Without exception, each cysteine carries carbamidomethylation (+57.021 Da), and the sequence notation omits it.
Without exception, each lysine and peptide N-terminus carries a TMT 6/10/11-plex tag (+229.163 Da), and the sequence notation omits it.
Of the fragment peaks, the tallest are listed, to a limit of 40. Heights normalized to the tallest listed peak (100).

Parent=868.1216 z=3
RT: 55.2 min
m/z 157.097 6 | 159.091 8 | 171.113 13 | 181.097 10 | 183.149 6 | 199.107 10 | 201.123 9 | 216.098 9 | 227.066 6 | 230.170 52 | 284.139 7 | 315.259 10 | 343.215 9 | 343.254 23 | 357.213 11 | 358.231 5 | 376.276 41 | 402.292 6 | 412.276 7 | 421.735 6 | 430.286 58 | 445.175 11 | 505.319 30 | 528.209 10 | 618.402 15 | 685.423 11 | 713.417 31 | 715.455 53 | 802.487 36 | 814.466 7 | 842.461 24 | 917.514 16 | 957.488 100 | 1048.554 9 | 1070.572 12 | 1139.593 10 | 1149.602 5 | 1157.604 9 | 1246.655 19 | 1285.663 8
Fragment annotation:
b6	957.488
b2	430.286
y4	715.455
tag ion	230.170
y1	376.276
y5	802.487
b4	713.417
y2	505.319
b5	842.461
b1	343.254
y9	1246.655
y6	917.514
y3	618.402
internal PT-CO	171.113
b7	1070.572
a4	685.423
internal PTMD	445.175
b8-H2O	1139.593
internal PT-H2O	181.097
a1	315.259
internal PWED	528.209
internal PT	199.107
b8	1157.604
internal LS	201.123
internal SQ	216.098
y7	1048.554
b9	1285.663
immonium W	159.091
internal PW	284.139
a5	814.466
b2-H2O	412.276
a2	402.292
y4++	358.231
y8	1149.602
Possible peptides:
1. LSPWEDLSQAPTMDSPLEK - 99%
Modified residues: only the fixed ones | Formula: C110[13C]8H186N24[15N]2O37S | Monoisotopic mass: 2601.3402 Da | Mass error: +1.1 ppm | Bonds covered: 17 of 18 | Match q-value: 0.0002 | Protein: Phospholipid phosphatase-related protein type 2 (Plppr2, Q6W5G4) | Position in protein: 298-316 | Taxon: Rattus norvegicus | Neutral mass: 2601.343 Da

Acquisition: The biological source of the sample is Rattus norvegicus. Sample details: material: whole brain. The digest was prepared with trypsin. The spectra come from Orbitrap Fusion, and fragmentation was by HCD.